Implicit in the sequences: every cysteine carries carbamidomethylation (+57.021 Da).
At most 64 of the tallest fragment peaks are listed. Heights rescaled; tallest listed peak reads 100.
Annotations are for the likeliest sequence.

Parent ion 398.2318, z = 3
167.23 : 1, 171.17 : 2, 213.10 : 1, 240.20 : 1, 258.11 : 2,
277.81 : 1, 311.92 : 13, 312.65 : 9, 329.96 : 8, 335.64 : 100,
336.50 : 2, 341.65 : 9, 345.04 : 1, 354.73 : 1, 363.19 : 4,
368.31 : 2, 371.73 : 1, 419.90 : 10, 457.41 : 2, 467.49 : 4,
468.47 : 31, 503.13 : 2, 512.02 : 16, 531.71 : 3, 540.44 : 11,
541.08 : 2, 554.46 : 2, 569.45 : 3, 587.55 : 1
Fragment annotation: 554.46: y5+, 363.19: y7++, 419.90: y8++, 312.65: y9+++, 512.02: y10++, 341.65: y10+++, 540.44: y11++, 258.11: b3+, 468.47: y9++ or b5+
Interpretation: LGSPLGNPPGRK (confidence 0.99)
Modified residues: none | Elemental formula: C52H89N17O15 | Calculated monoisotopic mass: 1191.6724 Da | Precursor error: +1.0 ppm | Matched intensity: 38% | Cleavages seen: 6 of 11 | Cleavage: one end was not made by the enzyme | Order not shown by the fragments: G6-N7, P8-K12

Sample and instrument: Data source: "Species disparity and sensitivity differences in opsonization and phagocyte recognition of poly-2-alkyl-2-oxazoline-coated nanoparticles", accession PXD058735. Proteins were cut into peptides with trypsin. MS2 spectra: CID, acquired on LTQ Orbitrap. Fragment tolerance: 0.5 m/z.